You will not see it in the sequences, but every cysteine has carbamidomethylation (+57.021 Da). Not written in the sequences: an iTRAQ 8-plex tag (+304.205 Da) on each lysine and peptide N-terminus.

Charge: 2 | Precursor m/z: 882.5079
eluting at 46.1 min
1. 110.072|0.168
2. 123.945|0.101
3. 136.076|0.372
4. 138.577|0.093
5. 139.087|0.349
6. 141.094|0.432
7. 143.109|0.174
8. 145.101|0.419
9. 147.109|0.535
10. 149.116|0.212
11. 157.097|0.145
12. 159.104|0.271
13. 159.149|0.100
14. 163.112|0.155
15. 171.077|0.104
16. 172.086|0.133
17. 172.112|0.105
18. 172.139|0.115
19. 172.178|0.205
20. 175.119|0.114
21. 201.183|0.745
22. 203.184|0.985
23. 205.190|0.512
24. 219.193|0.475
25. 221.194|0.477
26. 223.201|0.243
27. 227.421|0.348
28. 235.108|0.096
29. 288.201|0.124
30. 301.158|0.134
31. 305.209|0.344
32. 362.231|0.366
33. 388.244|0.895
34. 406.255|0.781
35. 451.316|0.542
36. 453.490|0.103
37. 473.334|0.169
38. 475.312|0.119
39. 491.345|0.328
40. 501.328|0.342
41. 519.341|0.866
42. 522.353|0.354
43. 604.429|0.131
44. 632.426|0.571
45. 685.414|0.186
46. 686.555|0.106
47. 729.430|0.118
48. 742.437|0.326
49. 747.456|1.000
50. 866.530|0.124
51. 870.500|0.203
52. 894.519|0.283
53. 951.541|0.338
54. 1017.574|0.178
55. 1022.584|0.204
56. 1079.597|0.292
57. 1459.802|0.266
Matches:
1. TLIDFGAGYAK, 0.99
Formula: C68[13C]14H130N18[15N]2O22; Calculated mass: 1763.0079 Da; Error: -3.8 ppm; Bonds covered: 10 of 10; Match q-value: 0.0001; Observed mass: 1763.001 Da; Order not shown by the fragments: none
Peak identities: immonium Y = 136.076, YA internal = 235.108, cleaved tag = 305.209, b1 = 406.255, y1 = 451.316, a2 = 491.345, b2-H2O = 501.328, b2 = 519.341, y2 = 522.353, a3 = 604.429, b3 = 632.426, y3 = 685.414, y4 = 742.437, b4 = 747.456, a5 = 866.530, y6 = 870.500, b5 = 894.519, b6 = 951.541, b7 = 1022.584, b8 = 1079.597

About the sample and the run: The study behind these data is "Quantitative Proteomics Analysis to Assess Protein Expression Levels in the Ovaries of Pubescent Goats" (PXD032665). In terms of species, the sample is from Capra hircus. Sample conditions: strain: Anhui white goat; material: ovary; itraq mix: prepubertal and pubertal ovaries. The digest was prepared with trypsin. Instrument of acquisition: Q Exactive HF.